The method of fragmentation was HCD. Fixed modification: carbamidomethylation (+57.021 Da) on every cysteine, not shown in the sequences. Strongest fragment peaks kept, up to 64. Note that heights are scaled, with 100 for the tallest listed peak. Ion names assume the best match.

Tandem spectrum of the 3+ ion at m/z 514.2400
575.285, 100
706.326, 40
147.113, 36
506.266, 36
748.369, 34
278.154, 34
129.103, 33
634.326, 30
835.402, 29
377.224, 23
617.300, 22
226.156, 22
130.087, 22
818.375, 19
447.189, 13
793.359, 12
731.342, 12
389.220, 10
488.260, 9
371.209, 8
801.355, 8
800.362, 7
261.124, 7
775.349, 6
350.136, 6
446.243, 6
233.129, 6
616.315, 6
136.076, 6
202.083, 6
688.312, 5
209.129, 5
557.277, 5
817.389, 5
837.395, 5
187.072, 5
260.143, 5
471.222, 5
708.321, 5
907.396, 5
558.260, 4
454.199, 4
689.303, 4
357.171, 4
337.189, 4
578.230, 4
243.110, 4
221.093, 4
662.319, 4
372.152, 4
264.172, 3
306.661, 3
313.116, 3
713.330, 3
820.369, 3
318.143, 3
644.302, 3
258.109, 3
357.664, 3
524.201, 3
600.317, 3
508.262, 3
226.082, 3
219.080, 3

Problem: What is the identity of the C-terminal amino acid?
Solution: Lysine, K.

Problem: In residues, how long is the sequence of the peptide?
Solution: 13 residues in total.

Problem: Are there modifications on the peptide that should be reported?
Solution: None.

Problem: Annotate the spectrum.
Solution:
y1 147.11
y2 278.15
y3 377.22
y4 506.27
y5 634.33
y6 748.37
y7 835.40
b2 226.16
b3 389.22
b4 446.24
b5 575.29
b6 706.33
b7 793.36
b8 907.40
y1-H2O 129.10
y1-NH3 130.09
y2-H2O 260.14
y4-H2O 488.26
y5-H2O 616.32
y5-NH3 617.30
y6-NH3 731.34
y7-H2O 817.39
y7-NH3 818.38
b2-NH3 209.13
b3-H2O 371.21
b5-H2O 557.28
b5-NH3 558.26
b6-H2O 688.31
b6-NH3 689.30
b7-H2O 775.35
internal GE 187.07
internal SN 202.08
internal MS 219.08
internal YG 221.09
internal PY-CO 233.13
internal NQ 243.11
internal QE 258.11
internal PY 261.12
internal YGE 350.14
internal NQE 372.15
internal PYGE 447.19
internal NQEV 471.22
internal PYGEM 578.23
imm. Y 136.08

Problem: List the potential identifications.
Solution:
1. KPYGEMSNQEVMK (90%)

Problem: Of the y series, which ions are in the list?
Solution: y1, y2, y3, y4, y5, y6 and y7.

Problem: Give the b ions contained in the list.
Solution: b2, b3, b4, b5, b6, b7 and b8.

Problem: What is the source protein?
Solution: Ephrin type-A receptor 1 (EPHA1, P21709), residues 825 to 837.

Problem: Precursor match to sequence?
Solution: Using the theoretical m/z of 514.2427, one obtains an error of -5.2 ppm.